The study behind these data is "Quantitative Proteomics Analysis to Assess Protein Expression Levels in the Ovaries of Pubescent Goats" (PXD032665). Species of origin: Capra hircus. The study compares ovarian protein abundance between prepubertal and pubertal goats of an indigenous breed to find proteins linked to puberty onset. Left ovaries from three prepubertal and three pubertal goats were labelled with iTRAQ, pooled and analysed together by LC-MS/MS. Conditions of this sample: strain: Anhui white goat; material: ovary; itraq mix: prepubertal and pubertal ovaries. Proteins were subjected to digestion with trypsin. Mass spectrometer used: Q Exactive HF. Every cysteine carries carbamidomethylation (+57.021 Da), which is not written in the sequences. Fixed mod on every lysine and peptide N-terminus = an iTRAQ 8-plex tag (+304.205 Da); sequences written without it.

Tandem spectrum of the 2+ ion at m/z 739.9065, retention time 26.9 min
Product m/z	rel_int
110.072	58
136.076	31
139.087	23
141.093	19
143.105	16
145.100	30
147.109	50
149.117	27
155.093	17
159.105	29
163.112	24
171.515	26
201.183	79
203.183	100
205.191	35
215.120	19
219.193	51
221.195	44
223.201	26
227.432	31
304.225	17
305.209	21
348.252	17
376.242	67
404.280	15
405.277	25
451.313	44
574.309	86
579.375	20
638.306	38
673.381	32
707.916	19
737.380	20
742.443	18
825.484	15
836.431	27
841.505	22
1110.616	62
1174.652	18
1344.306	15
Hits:
* AM(ox)DVYQK	very high
Modified residues: oxidation on M2; Theoretical neutral mass: 1477.8060 Da; Precursor error: -5.1 ppm; Intensity explained: 26%; Bond coverage: 4 of 6; Order not shown by the fragments: A1-D3
Labelled peaks: 451.31: y(1) | 579.38: y(2) | 742.44: y(3) | 841.51: y(4) | 638.31: b(3) | 737.38: b(4) | 574.31: b(3)-CH4SO | 673.38: b(4)-CH4SO | 348.25: a(1) | 136.08: imm(Y) | 305.21: intact tag